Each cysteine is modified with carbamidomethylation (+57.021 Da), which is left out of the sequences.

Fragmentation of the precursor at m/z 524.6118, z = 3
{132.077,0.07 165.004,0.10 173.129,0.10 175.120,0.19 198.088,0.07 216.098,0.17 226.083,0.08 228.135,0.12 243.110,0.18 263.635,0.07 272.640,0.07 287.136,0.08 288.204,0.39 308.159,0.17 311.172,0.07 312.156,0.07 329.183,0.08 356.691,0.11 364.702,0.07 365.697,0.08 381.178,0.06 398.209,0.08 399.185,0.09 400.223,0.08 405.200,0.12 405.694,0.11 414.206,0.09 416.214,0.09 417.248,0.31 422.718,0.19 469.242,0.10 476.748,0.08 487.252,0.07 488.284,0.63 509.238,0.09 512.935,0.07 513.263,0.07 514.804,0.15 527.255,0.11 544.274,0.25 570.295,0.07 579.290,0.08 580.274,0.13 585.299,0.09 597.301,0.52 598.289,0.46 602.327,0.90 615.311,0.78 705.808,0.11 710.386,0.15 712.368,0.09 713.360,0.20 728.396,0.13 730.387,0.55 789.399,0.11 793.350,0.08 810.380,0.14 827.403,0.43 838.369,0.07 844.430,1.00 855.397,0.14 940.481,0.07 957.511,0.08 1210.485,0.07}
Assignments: 175.120 [y1 +R], 288.204 [y2 +L], 417.248 [y3 +E], 488.284 [y4 +A], 602.327 [y5 +N], 730.387 [y6 +Q], 365.697 [y6++], 844.430 [y7 +N], 422.718 [y7++], 957.511 [y8 +L], 216.098 [b2 +QS], 329.183 [b3 +L], 416.214 [b4 +S], 544.274 [b5 +Q], 615.311 [b6 +A], 728.396 [b7 +L], 400.223 [y3-NH3], 585.299 [y5-NH3], 713.360 [y6-NH3], 356.691 [y6-H2O++], 827.403 [y7-NH3], 414.206 [y7-NH3++], 940.481 [y8-NH3], 570.295 [y10-NH3++], 198.088 [b2-H2O], 311.172 [b3-H2O], 312.156 [b3-NH3], 398.209 [b4-H2O], 399.185 [b4-NH3], 597.301 [b6-H2O], 598.289 [b6-NH3], 710.386 [b7-H2O], 228.135 [internal LN], 243.110 [internal NQ], 287.136 [internal SQA]
Putative peptide: QSLSQALNQNAELR - 99%
Formula: C64H110N22O24
Monoisotopic mass: 1570.8063 Da
Share of listed intensity explained: 76%
From protein: Oxysterol-binding protein-related protein 6 (OSBPL6, Q9BZF3)
Observed mass: 1570.814 Da
Order not shown by the fragments: Q1-S2

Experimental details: Source organism: Homo sapiens. Enzymatic digestion was performed using trypsin. Fragment ions were generated by HCD.